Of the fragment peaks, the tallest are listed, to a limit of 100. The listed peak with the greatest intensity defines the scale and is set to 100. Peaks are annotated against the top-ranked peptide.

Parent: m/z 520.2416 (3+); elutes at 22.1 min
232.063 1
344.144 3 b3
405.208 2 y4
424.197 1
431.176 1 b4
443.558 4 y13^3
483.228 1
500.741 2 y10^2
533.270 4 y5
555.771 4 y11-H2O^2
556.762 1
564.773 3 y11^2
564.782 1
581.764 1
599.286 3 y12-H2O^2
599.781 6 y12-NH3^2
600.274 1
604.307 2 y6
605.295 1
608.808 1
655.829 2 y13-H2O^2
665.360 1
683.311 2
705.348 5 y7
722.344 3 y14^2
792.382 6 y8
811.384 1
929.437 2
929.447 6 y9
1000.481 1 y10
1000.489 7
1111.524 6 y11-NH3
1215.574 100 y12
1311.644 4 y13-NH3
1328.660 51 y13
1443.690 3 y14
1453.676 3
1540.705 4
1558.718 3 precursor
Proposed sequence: DDISQAHSTAQGSNK (almost certain, 99%)
Elemental formula: C61H99N21O27; Precursor mass error: +0.7 ppm; Share of listed intensity explained: 88%; Backbone bonds with an ion: 11 of 14; Measured neutral mass: 1557.703 Da

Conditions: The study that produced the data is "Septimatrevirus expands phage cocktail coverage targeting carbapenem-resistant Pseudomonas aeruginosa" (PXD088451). Protease for the digest: trypsin. The experiment used timsTOF HT as its mass spectrometer.